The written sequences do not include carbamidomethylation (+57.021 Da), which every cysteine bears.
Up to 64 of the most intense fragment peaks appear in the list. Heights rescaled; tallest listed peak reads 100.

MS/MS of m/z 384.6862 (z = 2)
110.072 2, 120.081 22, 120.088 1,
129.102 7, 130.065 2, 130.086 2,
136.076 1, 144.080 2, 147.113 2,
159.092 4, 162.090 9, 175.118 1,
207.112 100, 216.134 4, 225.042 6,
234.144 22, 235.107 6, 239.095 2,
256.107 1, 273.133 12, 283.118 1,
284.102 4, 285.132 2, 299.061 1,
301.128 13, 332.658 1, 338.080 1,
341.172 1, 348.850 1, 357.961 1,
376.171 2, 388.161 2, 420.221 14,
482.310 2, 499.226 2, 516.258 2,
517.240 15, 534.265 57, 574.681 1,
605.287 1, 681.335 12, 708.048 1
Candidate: SFNWSK, probability 99%
Calculated monoisotopic mass: 767.3602 Da
Error: -3.1 ppm
Bonds covered: 5 of 5
Protein: Disheveled-associated activator of morphogenesis 1 (DAAM1, Q9Y4D1)
Ion assignments: 207.112 (a2); 534.265 (y4); 234.144 (y2); 120.081 (immonium F); 517.240 (y4-NH3); 420.221 (y3); 301.128 (NW internal); 681.335 (y5); 273.133 (NW-CO internal); 129.102 (y1-H2O); 235.107 (b2); 216.134 (y2-H2O); 159.092 (immonium W); 130.086 (y1-NH3); 388.161 (NWS internal); 147.113 (y1); 376.171 (prec-NH3^2); 516.258 (y4-H2O); 332.658 (y5-NH3^2); 341.172 (y5^2)

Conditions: Sample origin: Homo sapiens. Proteolytic enzyme: trypsin. The method of fragmentation was HCD.